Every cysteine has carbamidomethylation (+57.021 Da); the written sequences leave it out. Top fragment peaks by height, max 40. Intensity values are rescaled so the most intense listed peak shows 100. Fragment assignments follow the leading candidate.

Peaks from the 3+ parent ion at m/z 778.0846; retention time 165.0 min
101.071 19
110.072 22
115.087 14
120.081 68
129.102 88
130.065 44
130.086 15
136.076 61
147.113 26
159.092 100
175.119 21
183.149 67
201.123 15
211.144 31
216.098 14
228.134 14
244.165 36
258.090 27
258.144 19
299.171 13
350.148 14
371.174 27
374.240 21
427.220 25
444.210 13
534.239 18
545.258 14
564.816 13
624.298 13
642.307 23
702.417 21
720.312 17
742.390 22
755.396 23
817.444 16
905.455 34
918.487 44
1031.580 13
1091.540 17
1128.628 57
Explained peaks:
m/z 147.113: y1 +K
m/z 374.240: y3 +VQ
m/z 244.165: y4++ +I
m/z 702.417: y6 +SQ
m/z 817.444: y7 +D
m/z 918.487: y8 +T
m/z 1031.580: y9 +L
m/z 1128.628: y10 +P
m/z 564.816: y10++
m/z 742.390: b7
m/z 905.455: b8 +Y
m/z 1091.540: b9 +W
m/z 129.102: y1-H2O
m/z 130.086: y1-NH3
m/z 258.144: y2-NH3
m/z 183.149: int LP-CO
m/z 211.144: int LP
m/z 216.098: int SQ
m/z 228.134: int VQ
m/z 258.090: int PC
m/z 350.148: int YW
m/z 371.174: int PCI
m/z 427.220: int PLTD
m/z 444.210: int DSQI
m/z 534.239: int PCIY
m/z 642.307: int PLTDSQ
m/z 101.071: imm Q
m/z 136.076: imm Y
m/z 159.092: imm W
Match: TKAAPCIYWLPLTDSQIVQK
ID confidence: 99%
Molecular formula: C107H170N26O30S
Precursor mass error: +1.0 ppm
Matched intensity: 77%
Backbone bonds with an ion: 11 of 19
Observed mass: 2331.232 Da

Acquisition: Organism of origin: Homo sapiens. Recorded for this sample: material: peripheral blood mononuclear cells; treatment: inflammatory stimulation plus dexamethasone; extract: nuclear proteins; method: Q Exactive LC-MS/MS. The proteins were cleaved with trypsin. Peptide fragmentation: HCD.